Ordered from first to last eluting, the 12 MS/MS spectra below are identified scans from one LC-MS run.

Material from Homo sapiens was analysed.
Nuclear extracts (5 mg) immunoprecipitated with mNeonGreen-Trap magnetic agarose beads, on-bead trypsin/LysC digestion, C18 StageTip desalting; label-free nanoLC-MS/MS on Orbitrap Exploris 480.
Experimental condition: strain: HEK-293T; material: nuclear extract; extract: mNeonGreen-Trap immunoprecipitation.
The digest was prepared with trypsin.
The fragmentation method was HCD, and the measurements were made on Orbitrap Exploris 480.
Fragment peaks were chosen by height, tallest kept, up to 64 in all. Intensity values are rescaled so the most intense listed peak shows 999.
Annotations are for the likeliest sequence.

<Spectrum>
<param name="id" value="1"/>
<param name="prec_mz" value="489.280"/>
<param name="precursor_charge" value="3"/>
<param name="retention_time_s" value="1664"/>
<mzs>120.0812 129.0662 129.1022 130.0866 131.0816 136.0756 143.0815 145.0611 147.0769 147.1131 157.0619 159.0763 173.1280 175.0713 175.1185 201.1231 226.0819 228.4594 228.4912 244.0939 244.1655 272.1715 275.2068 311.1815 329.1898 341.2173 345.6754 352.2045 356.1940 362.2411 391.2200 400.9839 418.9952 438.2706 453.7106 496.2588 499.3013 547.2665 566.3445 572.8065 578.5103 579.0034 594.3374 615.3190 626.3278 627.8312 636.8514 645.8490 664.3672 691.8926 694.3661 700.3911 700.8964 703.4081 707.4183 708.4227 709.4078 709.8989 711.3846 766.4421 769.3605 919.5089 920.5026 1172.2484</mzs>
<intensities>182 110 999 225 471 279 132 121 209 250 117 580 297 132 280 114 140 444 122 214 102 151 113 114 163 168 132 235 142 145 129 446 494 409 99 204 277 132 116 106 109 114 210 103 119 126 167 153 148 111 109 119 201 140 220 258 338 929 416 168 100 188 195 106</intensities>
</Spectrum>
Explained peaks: 147.1131 (y1), 244.1655 (y2), 341.2173 (y3), 438.2706 (y4), 664.3672 (y6), 391.2200 (b3), 352.2045 (b6(2+)), 129.1022 (y1-18), 130.0866 (y1-17)
Call: RPHIAQVPEPPPK
Match probability: 90%
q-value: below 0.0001 | Protein's organism: Homo sapiens | Residues the ladder does not order: R1-H3, I4-Q6, P8-E9

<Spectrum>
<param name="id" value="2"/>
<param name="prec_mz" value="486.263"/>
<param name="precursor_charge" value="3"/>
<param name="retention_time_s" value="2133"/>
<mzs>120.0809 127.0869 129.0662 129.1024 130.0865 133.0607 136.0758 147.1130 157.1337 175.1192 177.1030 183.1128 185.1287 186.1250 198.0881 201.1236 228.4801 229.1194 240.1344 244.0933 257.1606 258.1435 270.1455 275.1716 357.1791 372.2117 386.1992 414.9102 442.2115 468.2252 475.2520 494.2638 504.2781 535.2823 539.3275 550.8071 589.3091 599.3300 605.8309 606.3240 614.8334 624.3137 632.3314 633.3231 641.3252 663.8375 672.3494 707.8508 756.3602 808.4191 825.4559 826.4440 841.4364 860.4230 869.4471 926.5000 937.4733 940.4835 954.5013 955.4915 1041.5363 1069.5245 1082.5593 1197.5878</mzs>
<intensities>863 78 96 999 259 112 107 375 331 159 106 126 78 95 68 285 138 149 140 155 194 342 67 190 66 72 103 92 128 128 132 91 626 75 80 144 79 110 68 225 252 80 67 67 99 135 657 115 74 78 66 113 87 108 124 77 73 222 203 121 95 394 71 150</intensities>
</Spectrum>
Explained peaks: 147.1130 (y1), 275.1716 (y2), 475.2520 (y4), 494.2638 (y8(2+)), 550.8071 (y9(2+)), 614.8334 (y10(2+)), 672.3494 (y11(2+)), 229.1194 (b2), 357.1791 (b3), 869.4471 (b7), 129.1024 (y1-18), 130.0865 (y1-17), 257.1606 (y2-18), 258.1435 (y2-17), 386.1992 (y3-18), 605.8309 (y10-18(2+)), 606.3240 (y10-17(2+)), 663.8375 (y11-17(2+)), 201.1236 (a2)
Call: IDQLNRELAEQK
Match probability: 99%
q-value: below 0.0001 | Protein's organism: Homo sapiens | Residues the ladder does not order: N5-E7, A9-E10

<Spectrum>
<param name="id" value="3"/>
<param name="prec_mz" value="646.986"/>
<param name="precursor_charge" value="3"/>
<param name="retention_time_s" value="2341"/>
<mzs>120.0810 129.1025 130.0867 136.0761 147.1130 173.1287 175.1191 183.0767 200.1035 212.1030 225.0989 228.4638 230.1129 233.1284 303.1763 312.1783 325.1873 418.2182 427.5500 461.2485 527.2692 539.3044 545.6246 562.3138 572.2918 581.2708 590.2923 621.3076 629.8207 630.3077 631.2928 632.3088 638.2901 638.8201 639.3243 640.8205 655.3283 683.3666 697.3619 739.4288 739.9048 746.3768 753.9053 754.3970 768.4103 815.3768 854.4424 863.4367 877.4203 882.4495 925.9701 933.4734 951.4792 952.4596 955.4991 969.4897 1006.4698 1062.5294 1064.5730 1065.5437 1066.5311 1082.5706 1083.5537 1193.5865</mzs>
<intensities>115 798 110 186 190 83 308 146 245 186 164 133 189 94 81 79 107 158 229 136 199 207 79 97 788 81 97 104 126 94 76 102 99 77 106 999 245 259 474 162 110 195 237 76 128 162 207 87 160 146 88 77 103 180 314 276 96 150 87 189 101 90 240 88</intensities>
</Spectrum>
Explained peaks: 303.1763 (y2), 461.2485 (y4), 590.2923 (y5), 746.3768 (y7), 877.4203 (y8), 1006.4698 (y9), 200.1035 (b2), 933.4734 (b8), 1062.5294 (b9), 1193.5865 (b10), 183.0767 (b2-17)
Call: AQLQQHNLEMVGEGTRQ
Match probability: 90%
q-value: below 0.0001 | Protein's organism: Homo sapiens | Residues the ladder does not order: A1-Q2, L3-L8, V11-G12, G14-T15, R16-Q17

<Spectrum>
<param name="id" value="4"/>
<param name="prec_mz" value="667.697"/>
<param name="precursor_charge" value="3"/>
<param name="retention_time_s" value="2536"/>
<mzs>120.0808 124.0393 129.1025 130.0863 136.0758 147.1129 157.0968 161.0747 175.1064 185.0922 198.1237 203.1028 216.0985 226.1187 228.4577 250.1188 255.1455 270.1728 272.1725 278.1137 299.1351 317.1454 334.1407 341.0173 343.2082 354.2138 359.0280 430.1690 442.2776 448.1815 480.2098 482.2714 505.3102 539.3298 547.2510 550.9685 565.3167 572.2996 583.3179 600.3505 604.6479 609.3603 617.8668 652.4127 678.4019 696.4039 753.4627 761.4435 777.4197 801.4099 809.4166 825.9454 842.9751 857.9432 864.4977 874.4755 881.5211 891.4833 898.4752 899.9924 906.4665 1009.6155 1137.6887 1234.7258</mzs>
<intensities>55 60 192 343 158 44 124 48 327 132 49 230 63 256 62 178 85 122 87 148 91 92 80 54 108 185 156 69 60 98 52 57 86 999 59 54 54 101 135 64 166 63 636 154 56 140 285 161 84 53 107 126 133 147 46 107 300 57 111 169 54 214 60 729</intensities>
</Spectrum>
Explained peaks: 272.1725 (y2), 343.2082 (y3), 442.2776 (y4), 539.3298 (y5), 652.4127 (y6), 753.4627 (y7), 881.5211 (y8), 1009.6155 (y9), 505.3102 (y9(2+)), 1234.7258 (y11), 617.8668 (y11(2+)), 761.4435 (y14(2+)), 842.9751 (y15(2+)), 899.9924 (y16(2+)), 203.1028 (b2), 317.1454 (b3), 480.2098 (b4), 255.1455 (y2-17), 864.4977 (y8-17), 609.3603 (y11-17(2+)), 891.4833 (y16-17(2+)), 185.0922 (b2-18), 299.1351 (b3-18), 175.1064 (a2), 198.1237 (internal-PQ-28), 216.0985 (internal-TN), 226.1187 (internal-PQ), 250.1188 (internal-NY-28), 278.1137 (internal-NY), 354.2138 (internal-PQK), 482.2714 (internal-PQKQ), 583.3179 (internal-PQKQT), 696.4039 (internal-PQKQTL), 136.0758 (imm. Y)
Call: TTNYSTVPQKQTLPVAPR
Match probability: 99%
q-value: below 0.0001 | Protein's organism: Homo sapiens | Residues the ladder does not order: S5-V7, P8-Q9, P17-R18

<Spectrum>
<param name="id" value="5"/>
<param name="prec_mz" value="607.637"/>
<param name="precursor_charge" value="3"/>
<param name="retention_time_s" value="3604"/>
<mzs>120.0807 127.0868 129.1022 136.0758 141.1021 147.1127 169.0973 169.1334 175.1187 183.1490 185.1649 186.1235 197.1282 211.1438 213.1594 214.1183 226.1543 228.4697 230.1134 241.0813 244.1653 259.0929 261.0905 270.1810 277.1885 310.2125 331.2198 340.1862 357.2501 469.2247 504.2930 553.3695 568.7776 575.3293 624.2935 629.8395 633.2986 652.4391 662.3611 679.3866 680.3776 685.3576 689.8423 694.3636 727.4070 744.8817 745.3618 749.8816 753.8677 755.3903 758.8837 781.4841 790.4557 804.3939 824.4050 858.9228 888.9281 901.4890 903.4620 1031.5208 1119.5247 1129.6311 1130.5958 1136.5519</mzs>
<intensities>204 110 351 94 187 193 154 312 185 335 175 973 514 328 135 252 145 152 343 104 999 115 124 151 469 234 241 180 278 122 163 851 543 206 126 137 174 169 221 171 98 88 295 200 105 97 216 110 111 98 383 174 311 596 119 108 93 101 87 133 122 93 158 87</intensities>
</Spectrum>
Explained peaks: 175.1187 (y1), 331.2198 (y2), 1136.5519 (y9), 568.7776 (y9(2+)), 633.2986 (y10(2+)), 689.8423 (y11(2+)), 753.8677 (y12(2+)), 804.3939 (y13(2+)), 214.1183 (b2), 685.3576 (b6), 1119.5247 (y9-17), 624.2935 (y10-18(2+)), 745.3618 (y12-17(2+)), 186.1235 (a2), 340.1862 (internal-IEP), 120.0807 (imm. F)
Call: NVTQIEPFCLETDRR
Match probability: 99%
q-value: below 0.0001 | Protein's organism: Homo sapiens | Residues the ladder does not order: N1-V2, P7-D13
Likely interfering peptide: TRFVASKPLEEEEMEVPVLPK/4 at m/z 607.82, with 147.1127 (y1), 244.1653 (y2), 357.2501 (y3), 504.2930 (b4), 553.3695 (y5), 575.3293 (b5), 652.4391 (y6), 662.3611 (b6), 781.4841 (y7), 790.4557 (b7), 1129.6311 (b10)

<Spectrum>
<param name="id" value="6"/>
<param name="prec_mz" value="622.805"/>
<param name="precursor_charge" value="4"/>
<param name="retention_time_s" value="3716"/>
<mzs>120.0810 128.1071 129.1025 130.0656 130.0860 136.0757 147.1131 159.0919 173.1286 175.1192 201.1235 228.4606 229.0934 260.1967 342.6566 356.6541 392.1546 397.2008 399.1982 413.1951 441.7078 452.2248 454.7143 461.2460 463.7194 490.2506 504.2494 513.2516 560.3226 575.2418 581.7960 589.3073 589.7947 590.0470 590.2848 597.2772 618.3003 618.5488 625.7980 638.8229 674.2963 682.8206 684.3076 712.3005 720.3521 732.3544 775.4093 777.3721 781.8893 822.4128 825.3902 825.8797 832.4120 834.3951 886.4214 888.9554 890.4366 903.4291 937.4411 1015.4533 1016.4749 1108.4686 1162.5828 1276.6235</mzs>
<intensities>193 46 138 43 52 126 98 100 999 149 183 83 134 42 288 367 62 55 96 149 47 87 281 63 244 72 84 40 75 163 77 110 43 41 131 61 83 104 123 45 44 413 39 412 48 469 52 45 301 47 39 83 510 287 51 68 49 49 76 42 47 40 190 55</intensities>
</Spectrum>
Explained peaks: 175.1192 (y1), 452.2248 (y7(2+)), 590.2848 (y9(2+)), 625.7980 (y10(2+)), 682.8206 (y11(2+)), 732.3544 (y12(2+)), 781.8893 (y13(2+)), 832.4120 (y14(2+)), 888.9554 (y15(2+)), 575.2418 (b5), 712.3005 (b6), 356.6541 (b6(2+)), 825.3902 (b7), 413.1951 (b7(2+)), 463.7194 (b8(2+)), 513.2516 (b9(2+)), 886.4214 (y7-17), 1015.4533 (y8-17), 454.7143 (b8-18(2+)), 504.2494 (b9-18(2+)), 720.3521 (b13-17(2+)), 684.3076 (a6), 618.3003 (prec-18(4+)), 618.5488 (prec-17(4+)), 173.1286 (internal-TV-28), 201.1235 (internal-TV), 120.0810 (imm. F), 159.0919 (imm. W)
Call: DTRSDHLTVVNAFEGWEEARR
Match probability: 99%
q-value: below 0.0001 | Protein's organism: Homo sapiens | Residues the ladder does not order: D1-D5, F13-E14, G15-R20
Likely interfering peptide: NGVQAMVEFDSVQSAQR/3 at m/z 622.63, with 399.1982 (b4), 461.2460 (y4), 589.3073 (y5), 775.4093 (y7), 890.4366 (y8)

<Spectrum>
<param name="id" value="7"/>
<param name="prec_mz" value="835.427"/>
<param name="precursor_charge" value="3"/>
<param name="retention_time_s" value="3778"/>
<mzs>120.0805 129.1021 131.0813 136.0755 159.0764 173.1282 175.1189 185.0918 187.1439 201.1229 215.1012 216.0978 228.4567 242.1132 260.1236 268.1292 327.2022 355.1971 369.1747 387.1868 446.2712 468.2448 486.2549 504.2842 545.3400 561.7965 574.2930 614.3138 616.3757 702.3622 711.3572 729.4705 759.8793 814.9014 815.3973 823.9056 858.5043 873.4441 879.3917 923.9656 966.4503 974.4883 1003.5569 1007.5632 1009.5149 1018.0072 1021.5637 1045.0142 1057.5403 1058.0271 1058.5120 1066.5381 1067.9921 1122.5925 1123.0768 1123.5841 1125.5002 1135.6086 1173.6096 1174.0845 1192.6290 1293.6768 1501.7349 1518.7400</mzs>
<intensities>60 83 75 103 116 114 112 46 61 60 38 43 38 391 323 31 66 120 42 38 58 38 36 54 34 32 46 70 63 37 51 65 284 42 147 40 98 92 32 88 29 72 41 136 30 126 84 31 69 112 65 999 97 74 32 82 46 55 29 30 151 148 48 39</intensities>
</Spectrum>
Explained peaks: 175.1189 (y1), 1007.5632 (y8), 504.2842 (y8(2+)), 1122.5925 (y9), 561.7965 (y9(2+)), 711.3572 (y12(2+)), 1518.7400 (y13), 759.8793 (y13(2+)), 823.9056 (y14(2+)), 873.4441 (y15(2+)), 923.9656 (y16(2+)), 974.4883 (y17(2+)), 1018.0072 (y18(2+)), 1066.5381 (y19(2+)), 1123.0768 (y20(2+)), 1173.6096 (y21(2+)), 159.0764 (b2), 260.1236 (b3), 1501.7349 (y13-17), 814.9014 (y14-18(2+)), 815.3973 (y14-17(2+)), 1057.5403 (y19-18(2+)), 1058.0271 (y19-17(2+)), 242.1132 (b3-18), 355.1971 (b4-18), 131.0813 (a2), 173.1282 (internal-TV-28), 185.0918 (internal-PS), 201.1229 (internal-TV), 387.1868 (internal-PSTT), 486.2549 (internal-PSTTV), 614.3138 (internal-PSTTVQ), 136.0755 (imm. Y), 1123.5841 (y20(2+) isotope)
Call: SATLPSTTVQPSPDDYGTELLRR
Match probability: 99%
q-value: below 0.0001 | Protein's organism: Homo sapiens | Residues the ladder does not order: S1-A2, S12-D14, Y16-R22
Likely interfering peptide: YSQTGNYELAVALSR/2 at m/z 836.42, with 446.2712 (y4), 545.3400 (y5), 616.3757 (y6), 858.5043 (y8), 1021.5637 (y9), 1135.6086 (y10), 1192.6290 (y11), 1293.6768 (y12)

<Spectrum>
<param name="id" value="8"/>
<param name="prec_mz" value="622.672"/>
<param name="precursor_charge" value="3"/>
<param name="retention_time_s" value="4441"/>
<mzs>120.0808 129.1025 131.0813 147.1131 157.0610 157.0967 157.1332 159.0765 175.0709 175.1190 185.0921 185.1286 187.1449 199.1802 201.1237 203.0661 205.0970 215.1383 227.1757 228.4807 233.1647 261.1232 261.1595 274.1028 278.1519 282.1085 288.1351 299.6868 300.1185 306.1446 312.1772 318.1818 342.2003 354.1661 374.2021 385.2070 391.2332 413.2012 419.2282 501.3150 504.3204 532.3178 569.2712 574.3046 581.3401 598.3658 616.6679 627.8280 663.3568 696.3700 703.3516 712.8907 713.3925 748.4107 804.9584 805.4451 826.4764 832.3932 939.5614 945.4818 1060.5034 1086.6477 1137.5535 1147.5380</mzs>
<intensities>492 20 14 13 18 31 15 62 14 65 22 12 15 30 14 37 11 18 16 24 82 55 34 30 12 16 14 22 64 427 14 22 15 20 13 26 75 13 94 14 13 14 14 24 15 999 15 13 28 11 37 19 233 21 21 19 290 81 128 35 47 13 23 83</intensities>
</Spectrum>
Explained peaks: 175.1190 (y1), 663.3568 (y13(2+)), 712.8907 (y14(2+)), 748.4107 (y15(2+)), 804.9584 (y16(2+)), 354.1661 (b3-17), 616.6679 (prec-18(3+))
Call: QELAVALIAGWGPGDGRR
Match probability: 90%
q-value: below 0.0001 | Protein's organism: Homo sapiens | Residues the ladder does not order: Q1-E2, A6-R17

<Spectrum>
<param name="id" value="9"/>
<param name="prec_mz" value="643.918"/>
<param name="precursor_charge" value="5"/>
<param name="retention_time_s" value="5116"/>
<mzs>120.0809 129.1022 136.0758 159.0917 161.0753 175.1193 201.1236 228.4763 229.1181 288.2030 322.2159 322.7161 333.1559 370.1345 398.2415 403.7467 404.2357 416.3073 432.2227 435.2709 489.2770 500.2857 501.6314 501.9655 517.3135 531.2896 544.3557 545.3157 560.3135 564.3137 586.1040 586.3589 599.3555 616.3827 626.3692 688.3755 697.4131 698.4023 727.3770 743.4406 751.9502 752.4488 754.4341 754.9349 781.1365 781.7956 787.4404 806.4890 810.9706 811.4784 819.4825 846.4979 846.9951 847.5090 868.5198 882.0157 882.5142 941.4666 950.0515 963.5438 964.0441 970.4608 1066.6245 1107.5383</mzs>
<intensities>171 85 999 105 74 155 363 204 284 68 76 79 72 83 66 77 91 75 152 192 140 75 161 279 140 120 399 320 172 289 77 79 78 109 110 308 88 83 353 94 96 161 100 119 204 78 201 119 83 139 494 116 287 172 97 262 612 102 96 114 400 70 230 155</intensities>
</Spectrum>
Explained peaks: 175.1193 (y1), 288.2030 (y2), 435.2709 (y3), 564.3137 (y4), 727.3770 (y5), 941.4666 (y7), 229.1181 (b2), 1107.5383 (b10), 201.1236 (a2), 120.0809 (imm. F), 136.0758 (imm. Y), 159.0917 (imm. W)
Call: DLVGMGHHFLPSEPTKWNVEDVYEFIR
Match probability: 90%
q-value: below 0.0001 | Protein's organism: Homo sapiens | Residues the ladder does not order: D1-L2, V3-L10, P11-E20, D21-V22

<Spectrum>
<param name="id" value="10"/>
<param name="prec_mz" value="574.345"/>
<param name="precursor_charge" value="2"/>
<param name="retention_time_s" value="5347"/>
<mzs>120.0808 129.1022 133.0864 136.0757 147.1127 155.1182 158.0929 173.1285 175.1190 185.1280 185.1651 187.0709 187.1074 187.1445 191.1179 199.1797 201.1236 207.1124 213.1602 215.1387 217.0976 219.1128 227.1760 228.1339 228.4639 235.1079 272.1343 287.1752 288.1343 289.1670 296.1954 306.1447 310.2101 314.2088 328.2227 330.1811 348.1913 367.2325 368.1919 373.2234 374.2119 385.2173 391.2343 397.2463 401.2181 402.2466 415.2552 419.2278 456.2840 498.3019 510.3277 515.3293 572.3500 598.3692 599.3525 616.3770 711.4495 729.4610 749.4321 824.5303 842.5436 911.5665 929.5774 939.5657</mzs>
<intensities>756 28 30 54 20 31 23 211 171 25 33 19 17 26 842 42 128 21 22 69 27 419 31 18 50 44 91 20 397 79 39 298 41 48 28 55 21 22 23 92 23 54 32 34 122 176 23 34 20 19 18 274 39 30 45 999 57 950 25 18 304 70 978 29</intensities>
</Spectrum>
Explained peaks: 175.1190 (y1), 402.2466 (y3), 515.3293 (y4), 616.3770 (y5), 729.4610 (y6), 842.5436 (y7), 929.5774 (y8), 219.1128 (b2), 306.1447 (b3), 419.2278 (b4), 158.0929 (y1-17), 272.1343 (y2-17), 385.2173 (y3-17), 498.3019 (y4-17), 598.3692 (y5-18), 599.3525 (y5-17), 711.4495 (y6-18), 824.5303 (y7-18), 911.5665 (y8-18), 456.2840 (y8-18(2+)), 288.1343 (b3-18), 401.2181 (b4-18), 191.1179 (a2), 391.2343 (a4), 173.1285 (internal-SL-28), 187.1445 (internal-LT-28), 199.1797 (internal-LL-28), 201.1236 (internal-SL), 207.1124 (internal-FS-28), 215.1387 (internal-LT), 217.0976 (internal-FS-18), 227.1760 (internal-LL), 228.1339 (internal-LN), 235.1079 (internal-FS), 296.1954 (internal-SLL-18), 310.2101 (internal-LLT-18), 314.2088 (internal-SLL), 328.2227 (internal-LLT), 330.1811 (internal-FSL-18), 348.1913 (internal-FSL), 415.2552 (internal-SLLT), 120.0808 (imm. F)
Call: AFSLLTLLNR
Match probability: 99%
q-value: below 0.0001 | Protein's organism: Homo sapiens | Residues the ladder does not order: A1-F2, L8-N9

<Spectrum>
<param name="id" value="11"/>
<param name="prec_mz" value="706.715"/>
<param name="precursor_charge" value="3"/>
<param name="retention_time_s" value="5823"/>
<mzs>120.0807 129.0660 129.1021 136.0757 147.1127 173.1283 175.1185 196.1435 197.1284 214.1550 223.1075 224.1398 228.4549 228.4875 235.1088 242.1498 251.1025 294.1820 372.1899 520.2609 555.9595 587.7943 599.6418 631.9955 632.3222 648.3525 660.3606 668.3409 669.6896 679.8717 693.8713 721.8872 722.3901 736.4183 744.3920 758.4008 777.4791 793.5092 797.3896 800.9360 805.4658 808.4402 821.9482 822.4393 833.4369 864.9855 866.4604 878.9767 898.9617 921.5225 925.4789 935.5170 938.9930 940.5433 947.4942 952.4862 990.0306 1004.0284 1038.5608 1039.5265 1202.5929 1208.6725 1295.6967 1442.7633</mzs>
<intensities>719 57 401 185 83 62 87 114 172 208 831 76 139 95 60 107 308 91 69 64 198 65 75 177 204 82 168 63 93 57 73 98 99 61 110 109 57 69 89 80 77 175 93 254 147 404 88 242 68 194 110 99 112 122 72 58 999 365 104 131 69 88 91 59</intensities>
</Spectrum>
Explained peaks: 147.1127 (y1), 294.1820 (y2), 668.3409 (y5), 797.3896 (y6), 925.4789 (y7), 1038.5608 (y8), 1208.6725 (y10), 1295.6967 (y11), 648.3525 (y11(2+)), 1442.7633 (y12), 721.8872 (y12(2+)), 821.9482 (y14(2+)), 938.9930 (y16(2+)), 242.1498 (b2), 129.1021 (y1-18), 224.1398 (b2-18), 372.1899 (b3-17), 214.1550 (a2), 120.0807 (imm. F), 722.3901 (y12(2+) isotope)
Call: QLFSSLFSGILKEMDKFK
Match probability: 99%
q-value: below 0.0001 | Protein's organism: Homo sapiens | Residues the ladder does not order: Q1-L2, F3-S4, S5-L6, G9-I10, M14-K16

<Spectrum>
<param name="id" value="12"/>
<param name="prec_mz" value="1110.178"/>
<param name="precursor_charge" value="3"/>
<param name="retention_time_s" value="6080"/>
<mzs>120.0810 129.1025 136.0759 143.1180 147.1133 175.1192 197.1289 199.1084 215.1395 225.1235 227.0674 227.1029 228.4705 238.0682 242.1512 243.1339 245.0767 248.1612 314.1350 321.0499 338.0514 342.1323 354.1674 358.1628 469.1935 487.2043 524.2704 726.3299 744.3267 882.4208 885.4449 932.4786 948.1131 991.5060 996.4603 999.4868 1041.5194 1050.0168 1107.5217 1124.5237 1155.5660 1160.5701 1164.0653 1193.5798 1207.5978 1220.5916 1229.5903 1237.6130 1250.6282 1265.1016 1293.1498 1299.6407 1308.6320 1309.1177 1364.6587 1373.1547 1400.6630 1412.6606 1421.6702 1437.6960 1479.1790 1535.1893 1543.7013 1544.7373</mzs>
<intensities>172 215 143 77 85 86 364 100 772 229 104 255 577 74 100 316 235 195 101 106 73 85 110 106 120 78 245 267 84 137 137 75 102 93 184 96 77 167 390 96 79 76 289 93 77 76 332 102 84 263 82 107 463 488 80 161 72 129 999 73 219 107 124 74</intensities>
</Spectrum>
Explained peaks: 147.1133 (y1), 248.1612 (y2), 524.2704 (y4), 726.3299 (y6), 882.4208 (y8), 996.4603 (y9), 1124.5237 (y10), 1237.6130 (y11), 999.4868 (y18(2+)), 1050.0168 (y19(2+)), 1107.5217 (y20(2+)), 1164.0653 (y21(2+)), 1229.5903 (y22(2+)), 1265.1016 (y23(2+)), 1308.6320 (y24(2+)), 1373.1547 (y25(2+)), 1421.6702 (y26(2+)), 1479.1790 (y27(2+)), 1543.7013 (y28(2+)), 243.1339 (b2), 487.2043 (b4), 129.1025 (y1-18), 1220.5916 (y11-17), 1155.5660 (y21-17(2+)), 1412.6606 (y26-18(2+)), 1535.1893 (y28-17(2+)), 225.1235 (b2-18), 354.1674 (b3-18), 469.1935 (b4-18), 215.1395 (a2), 199.1084 (internal-PE-28), 227.0674 (internal-ED-18), 227.1029 (internal-PE), 242.1512 (internal-LQ), 245.0767 (internal-ED), 314.1350 (internal-PES), 342.1323 (internal-EDP), 358.1628 (internal-LED), 120.0810 (imm. F)
Call: ELEDPESAMLDTLDRTGSMLQNGVSDFETK
Match probability: 99%
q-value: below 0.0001 | Protein's organism: Homo sapiens | Residues the ladder does not order: E1-L2, L13-M19, G23-V24, S25-D26, F27-E28